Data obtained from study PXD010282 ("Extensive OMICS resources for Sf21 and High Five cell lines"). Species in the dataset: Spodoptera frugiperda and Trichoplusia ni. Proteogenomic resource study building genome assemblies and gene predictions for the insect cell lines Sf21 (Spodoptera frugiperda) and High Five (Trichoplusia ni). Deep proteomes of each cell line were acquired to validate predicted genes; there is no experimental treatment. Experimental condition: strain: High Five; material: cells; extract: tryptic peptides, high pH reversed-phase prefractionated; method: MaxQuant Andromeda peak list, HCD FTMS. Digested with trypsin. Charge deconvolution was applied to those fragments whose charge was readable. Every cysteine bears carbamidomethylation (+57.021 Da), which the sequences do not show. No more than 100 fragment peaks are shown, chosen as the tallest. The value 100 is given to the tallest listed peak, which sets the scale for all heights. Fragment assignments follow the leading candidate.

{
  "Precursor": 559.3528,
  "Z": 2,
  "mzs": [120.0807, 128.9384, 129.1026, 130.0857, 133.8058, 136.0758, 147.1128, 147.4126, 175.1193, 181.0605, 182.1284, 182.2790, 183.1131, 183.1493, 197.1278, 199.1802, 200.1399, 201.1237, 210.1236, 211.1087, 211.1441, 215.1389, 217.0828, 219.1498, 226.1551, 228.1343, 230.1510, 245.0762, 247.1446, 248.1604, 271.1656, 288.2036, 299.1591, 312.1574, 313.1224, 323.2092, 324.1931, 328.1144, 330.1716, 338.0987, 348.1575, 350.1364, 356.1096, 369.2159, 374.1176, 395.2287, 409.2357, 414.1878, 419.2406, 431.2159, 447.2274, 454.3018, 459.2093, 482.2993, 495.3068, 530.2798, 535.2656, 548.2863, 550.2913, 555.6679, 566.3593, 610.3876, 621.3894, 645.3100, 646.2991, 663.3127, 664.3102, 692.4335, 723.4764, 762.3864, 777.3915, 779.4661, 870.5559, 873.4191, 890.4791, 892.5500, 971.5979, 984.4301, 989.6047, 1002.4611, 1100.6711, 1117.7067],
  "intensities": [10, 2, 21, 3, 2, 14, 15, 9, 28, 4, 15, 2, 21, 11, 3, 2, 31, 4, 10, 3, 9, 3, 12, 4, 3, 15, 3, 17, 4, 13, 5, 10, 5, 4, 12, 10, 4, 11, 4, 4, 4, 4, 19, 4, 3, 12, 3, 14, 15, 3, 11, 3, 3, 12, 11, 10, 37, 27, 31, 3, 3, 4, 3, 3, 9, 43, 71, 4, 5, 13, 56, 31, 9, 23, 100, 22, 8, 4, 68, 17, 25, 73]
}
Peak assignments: 120.0807 is immonium F, 129.1026 is y1-18, 130.0857 is y1-17, 147.1128 is y1, 226.1551 is b2, 230.1510 is y2-18, 248.1604 is y2, 395.2287 is y3, 495.3068 is y9^2, 610.3876 is b6, 692.4335 is y6, 723.4764 is b7, 779.4661 is y7, 892.5500 is y8, 971.5979 is b9, 989.6047 is y9
Candidate: KPLSAIIFTK, 99%
PTMs: none; Formula: C54H92N12O13; Theoretical neutral mass: 1116.6907 Da; Mass error: +0.3 ppm; Intensity explained: 20%; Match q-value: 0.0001; Neutral mass: 1116.691 Da; Order not shown by the fragments: A5-I6